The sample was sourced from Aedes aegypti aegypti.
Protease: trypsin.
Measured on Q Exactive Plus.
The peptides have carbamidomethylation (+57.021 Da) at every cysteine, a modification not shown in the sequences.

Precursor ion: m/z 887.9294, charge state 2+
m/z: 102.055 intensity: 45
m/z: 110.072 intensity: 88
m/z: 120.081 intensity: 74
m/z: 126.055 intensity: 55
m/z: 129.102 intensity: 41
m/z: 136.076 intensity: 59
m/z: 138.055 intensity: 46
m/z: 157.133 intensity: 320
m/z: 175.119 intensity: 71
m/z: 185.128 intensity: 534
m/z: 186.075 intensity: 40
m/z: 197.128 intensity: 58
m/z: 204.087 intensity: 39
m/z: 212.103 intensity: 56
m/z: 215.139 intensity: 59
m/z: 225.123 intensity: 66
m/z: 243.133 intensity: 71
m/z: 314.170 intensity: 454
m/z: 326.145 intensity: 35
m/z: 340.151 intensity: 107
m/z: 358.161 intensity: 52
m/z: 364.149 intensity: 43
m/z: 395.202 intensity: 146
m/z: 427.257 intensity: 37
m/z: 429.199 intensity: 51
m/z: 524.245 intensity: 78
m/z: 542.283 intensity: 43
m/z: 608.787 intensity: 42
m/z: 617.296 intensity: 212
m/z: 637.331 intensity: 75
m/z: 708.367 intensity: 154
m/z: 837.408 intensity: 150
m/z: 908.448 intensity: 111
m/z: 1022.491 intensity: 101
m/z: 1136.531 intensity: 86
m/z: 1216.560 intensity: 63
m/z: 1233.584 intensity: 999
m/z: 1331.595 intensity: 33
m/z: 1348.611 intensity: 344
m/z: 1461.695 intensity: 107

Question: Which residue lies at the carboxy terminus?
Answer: R, that is, arginine.

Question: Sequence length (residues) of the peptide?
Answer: It has 16 residues.

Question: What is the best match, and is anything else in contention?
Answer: ALEIDPNNAEALEGYR (99%)

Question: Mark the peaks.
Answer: {"175.119": "y1+", "395.202": "y3+", "524.245": "y4+", "637.331": "y5+", "708.367": "y6+", "837.408": "y7+", "908.448": "y8+", "1022.491": "y9+", "1136.531": "y10+", "1233.584": "y11+", "617.296": "y11++", "1348.611": "y12+", "1461.695": "y13+", "185.128": "b2+", "314.170": "b3+", "427.257": "b4+", "542.283": "b5+", "1216.560": "y11-NH3+", "608.787": "y11-NH3++", "1331.595": "y12-NH3+", "157.133": "a2+", "212.103": "int PN", "215.139": "int LE-CO", "225.123": "int LE-H2O", "243.133": "int LE", "326.145": "int PNN", "340.151": "int EID-H2O", "358.161": "int EID", "102.055": "Imm-E", "136.076": "Imm-Y"}

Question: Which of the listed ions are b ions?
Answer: b2, b3, b4 and b5.

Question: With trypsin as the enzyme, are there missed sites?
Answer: Count: 0.